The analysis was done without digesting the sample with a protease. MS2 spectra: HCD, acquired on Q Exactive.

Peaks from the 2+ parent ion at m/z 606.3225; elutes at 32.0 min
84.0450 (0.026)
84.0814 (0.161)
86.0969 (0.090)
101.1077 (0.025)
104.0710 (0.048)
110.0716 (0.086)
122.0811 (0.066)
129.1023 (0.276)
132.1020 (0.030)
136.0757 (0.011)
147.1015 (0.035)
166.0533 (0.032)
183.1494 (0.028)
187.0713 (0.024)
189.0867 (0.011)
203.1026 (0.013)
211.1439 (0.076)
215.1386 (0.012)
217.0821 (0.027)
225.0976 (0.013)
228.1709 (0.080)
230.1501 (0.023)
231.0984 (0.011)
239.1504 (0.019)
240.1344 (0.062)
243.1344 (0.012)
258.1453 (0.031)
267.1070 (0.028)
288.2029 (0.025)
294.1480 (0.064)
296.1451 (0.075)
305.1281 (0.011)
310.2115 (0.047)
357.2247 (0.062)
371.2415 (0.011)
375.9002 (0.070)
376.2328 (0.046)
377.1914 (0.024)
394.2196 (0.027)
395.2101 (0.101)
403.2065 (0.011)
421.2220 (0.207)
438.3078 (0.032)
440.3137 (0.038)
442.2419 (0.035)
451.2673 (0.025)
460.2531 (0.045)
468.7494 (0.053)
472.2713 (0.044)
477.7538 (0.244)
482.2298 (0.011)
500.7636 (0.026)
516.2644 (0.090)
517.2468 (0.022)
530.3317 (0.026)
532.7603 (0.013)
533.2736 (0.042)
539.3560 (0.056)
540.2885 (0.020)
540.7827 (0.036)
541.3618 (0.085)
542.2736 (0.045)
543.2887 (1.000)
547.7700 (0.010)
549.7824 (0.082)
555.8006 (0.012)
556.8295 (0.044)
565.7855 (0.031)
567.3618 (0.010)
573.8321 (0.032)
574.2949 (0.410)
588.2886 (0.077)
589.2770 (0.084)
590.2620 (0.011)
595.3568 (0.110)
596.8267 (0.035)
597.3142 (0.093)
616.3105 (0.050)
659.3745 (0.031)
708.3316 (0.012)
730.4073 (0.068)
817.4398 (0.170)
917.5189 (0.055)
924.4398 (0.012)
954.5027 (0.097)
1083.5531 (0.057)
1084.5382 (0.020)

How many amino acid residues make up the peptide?
10 residues.

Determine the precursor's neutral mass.
That works out to 1210.630 Da: (m/z − 1.00728) × 2.

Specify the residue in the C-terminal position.
Leucine or isoleucine (L/I).

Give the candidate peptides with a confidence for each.
1. KEHSAELERL (confidence 99%)

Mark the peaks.
84.0450 (imm(E-H2O)), 84.0814 (imm(K-NH3)), 86.0969 (imm(L/I)), 101.1077 (a1), 110.0716 (imm(H)), 132.1020 (y1), 230.1501 (a2), 240.1344 (b2-H2O), 258.1453 (b2), 288.2029 (y2), 377.1914 (b3-H2O), 395.2101 (b3), 468.7494 (y8-H2O++), 477.7538 (y8++), 482.2298 (b4), 530.3317 (y4), 533.2736 (y9-H2O++), 540.7827 (b9++), 542.2736 (y9++), 597.3142 (parent-H2O++), 659.3745 (y5), 730.4073 (y6), 817.4398 (y7), 924.4398 (b8), 954.5027 (y8), 1083.5531 (y9)

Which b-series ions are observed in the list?
b2, b3, b4, b8 and b9.

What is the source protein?
Centrosomal protein of 164 kDa (CEP164, Q9UPV0), residues 768 to 777.

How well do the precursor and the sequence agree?
Since the calculated m/z is 606.3226, the error works out to -0.1 ppm.